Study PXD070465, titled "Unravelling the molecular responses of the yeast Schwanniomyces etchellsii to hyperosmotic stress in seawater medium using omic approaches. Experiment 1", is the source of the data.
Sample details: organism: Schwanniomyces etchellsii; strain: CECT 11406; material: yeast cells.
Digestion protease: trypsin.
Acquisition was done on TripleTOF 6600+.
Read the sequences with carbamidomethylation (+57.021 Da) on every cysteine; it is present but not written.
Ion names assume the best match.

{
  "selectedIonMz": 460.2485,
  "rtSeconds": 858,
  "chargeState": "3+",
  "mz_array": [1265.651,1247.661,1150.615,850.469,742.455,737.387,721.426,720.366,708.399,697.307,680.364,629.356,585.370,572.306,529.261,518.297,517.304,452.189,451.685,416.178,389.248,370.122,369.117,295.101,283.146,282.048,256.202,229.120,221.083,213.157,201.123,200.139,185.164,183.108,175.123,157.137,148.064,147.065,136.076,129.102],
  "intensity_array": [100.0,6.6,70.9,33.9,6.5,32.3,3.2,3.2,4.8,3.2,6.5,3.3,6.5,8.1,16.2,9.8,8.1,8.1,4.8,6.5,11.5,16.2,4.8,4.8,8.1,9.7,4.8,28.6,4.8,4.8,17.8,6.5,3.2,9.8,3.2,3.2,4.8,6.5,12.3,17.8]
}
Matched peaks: 389.25 (y3), 517.30 (y4), 680.36 (y5), 737.39 (y6), 850.47 (y7), 518.30 (y9(2+)), 1150.62 (y10), 1265.65 (y11), 229.12 (b2), 529.26 (b5), 720.37 (y6-17), 201.12 (a2), 416.18 (int DDGK), 136.08 (Imm-Y)
Best candidate: LDDGKIGYQITR, probability 99%
Modified residues: none
Theoretical neutral mass: 1377.7252 Da
Backbone bonds with an ion: 8 of 11
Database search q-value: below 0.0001
Observed mass: 1377.724 Da